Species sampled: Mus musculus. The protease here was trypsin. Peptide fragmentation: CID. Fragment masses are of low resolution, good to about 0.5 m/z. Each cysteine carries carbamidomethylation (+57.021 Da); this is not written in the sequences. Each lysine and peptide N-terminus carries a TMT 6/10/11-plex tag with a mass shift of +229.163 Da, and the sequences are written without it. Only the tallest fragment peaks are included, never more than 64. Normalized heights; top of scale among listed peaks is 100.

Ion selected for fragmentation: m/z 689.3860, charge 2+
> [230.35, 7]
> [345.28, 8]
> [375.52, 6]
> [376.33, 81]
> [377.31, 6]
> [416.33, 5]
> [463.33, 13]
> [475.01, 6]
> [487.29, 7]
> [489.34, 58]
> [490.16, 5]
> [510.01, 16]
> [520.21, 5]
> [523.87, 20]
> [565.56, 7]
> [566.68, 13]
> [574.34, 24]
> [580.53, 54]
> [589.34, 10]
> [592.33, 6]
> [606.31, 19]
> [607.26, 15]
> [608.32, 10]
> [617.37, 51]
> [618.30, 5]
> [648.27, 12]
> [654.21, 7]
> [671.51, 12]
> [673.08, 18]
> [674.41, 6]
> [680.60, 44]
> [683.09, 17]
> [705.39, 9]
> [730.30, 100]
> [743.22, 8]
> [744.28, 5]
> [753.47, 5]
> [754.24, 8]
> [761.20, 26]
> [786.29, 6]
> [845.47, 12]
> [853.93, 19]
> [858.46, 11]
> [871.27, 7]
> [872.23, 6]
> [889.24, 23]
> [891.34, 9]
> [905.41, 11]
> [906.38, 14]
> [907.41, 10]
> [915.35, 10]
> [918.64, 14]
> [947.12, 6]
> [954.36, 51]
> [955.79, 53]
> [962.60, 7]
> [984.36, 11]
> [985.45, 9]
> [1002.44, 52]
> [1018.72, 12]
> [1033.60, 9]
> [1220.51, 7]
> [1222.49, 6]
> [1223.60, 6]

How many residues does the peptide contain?
Residues: 9.

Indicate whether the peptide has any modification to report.
Nope.

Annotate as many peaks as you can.
376.33 -> y1 | 1002.44 -> b8 | 680.60 -> precursor-H2O(2+) | 574.34 -> y3-H2O | 673.08 -> b5 | 463.33 -> y2 | 984.36 -> b8-H2O | 915.35 -> b7 | 891.34 -> y6 | 1033.60 -> y8 | 705.39 -> y4 | 985.45 -> b8-H2O 13C | 345.28 -> b1 | 487.29 -> b3 | 962.60 -> y7 | 786.29 -> b6 | 377.31 -> y1 13C | 592.33 -> y3 | 416.33 -> b2

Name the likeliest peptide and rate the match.
DAAGELESK - near certain, 99%